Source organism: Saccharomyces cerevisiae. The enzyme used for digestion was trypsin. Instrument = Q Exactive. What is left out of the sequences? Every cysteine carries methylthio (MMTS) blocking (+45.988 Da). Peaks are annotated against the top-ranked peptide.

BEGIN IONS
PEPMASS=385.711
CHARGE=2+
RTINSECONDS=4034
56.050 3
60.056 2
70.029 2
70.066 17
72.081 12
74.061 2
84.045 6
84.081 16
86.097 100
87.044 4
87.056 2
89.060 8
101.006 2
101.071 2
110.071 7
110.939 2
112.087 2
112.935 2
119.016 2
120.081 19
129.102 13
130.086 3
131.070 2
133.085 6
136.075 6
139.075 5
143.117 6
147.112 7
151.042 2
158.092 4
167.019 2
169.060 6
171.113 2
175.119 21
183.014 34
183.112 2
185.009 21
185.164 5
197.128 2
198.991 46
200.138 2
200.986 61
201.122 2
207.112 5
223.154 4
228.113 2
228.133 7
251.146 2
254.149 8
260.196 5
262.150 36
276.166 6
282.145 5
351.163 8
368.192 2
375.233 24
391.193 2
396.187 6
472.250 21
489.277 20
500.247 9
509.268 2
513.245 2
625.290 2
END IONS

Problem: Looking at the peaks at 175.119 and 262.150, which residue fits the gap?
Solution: A difference of 87.031 is observed; it matches serine (S), residue mass 87.032.

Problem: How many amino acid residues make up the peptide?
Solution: The peptide is 7 residues long.

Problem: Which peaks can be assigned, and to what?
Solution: a_1 = 84.045, imm. L/I = 86.097, imm. N = 87.056, imm. Q = 101.071, imm. R-NH3 = 112.087, y_1-NH3 = 158.092, b_2 = 169.060, y_1 = 175.119, a_3 = 254.149, y_2 = 262.150, b_3 = 282.145, a_4 = 368.192, y_3 = 375.233, b_4 = 396.187, y_4-NH3 = 472.250, y_4 = 489.277, b_5 = 509.268

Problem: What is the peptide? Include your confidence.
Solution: (-17.03)-QGLNLSR
Probability correct: 99%